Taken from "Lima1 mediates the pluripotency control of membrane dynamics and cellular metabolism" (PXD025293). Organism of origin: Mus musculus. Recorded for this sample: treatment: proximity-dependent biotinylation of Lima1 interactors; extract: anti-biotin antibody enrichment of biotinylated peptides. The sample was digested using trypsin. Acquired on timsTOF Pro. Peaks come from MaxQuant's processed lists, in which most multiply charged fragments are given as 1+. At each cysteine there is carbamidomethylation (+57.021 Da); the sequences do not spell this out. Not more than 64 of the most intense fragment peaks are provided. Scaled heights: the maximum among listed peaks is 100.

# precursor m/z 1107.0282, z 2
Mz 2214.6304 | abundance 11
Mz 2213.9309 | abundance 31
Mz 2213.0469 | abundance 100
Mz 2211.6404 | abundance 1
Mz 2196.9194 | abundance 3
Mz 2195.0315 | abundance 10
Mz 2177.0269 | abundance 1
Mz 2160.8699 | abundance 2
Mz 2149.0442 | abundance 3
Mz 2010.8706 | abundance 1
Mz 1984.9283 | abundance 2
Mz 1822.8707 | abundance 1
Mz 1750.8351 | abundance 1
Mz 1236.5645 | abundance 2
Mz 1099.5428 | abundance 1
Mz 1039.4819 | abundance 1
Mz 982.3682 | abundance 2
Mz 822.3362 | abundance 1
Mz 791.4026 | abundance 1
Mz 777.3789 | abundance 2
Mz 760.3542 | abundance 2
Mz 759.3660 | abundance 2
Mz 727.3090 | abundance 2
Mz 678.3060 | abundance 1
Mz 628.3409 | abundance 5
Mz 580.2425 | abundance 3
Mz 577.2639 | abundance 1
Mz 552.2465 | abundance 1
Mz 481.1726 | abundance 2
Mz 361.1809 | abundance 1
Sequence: DLYANTVLSGGT[Dehydrated]TM[Oxidation]YPGIADR
Certainty: very low
Other possibilities: DLYANTVLSGGT[Dehydrated]TM[Oxidation]YPGLADR (very low)
Fragment annotation under the best match:
Mz 2214.6304 | abundance 11 | assignment ?
Mz 2213.9309 | abundance 31 | assignment ?
Mz 2213.0469 | abundance 100 | assignment precursor
Mz 2211.6404 | abundance 1 | assignment ?
Mz 2196.9194 | abundance 3 | assignment ?
Mz 2195.0315 | abundance 10 | assignment ?
Mz 2177.0269 | abundance 1 | assignment ?
Mz 2160.8699 | abundance 2 | assignment ?
Mz 2149.0442 | abundance 3 | assignment ?
Mz 2010.8706 | abundance 1 | assignment ?
Mz 1984.9283 | abundance 2 | assignment y19
Mz 1822.8707 | abundance 1 | assignment ?
Mz 1750.8351 | abundance 1 | assignment y17
Mz 1236.5645 | abundance 2 | assignment y12
Mz 1099.5428 | abundance 1 | assignment ?
Mz 1039.4819 | abundance 1 | assignment y9
Mz 982.3682 | abundance 2 | assignment ?
Mz 822.3362 | abundance 1 | assignment ?
Mz 791.4026 | abundance 1 | assignment y7
Mz 777.3789 | abundance 2 | assignment b7
Mz 760.3542 | abundance 2 | assignment b7-NH3
Mz 759.3660 | abundance 2 | assignment b7-H2O
Mz 727.3090 | abundance 2 | assignment ?
Mz 678.3060 | abundance 1 | assignment b6
Mz 628.3409 | abundance 5 | assignment y6
Mz 580.2425 | abundance 3 | assignment ?
Mz 577.2639 | abundance 1 | assignment b5
Mz 552.2465 | abundance 1 | assignment ?
Mz 481.1726 | abundance 2 | assignment ?
Mz 361.1809 | abundance 1 | assignment y3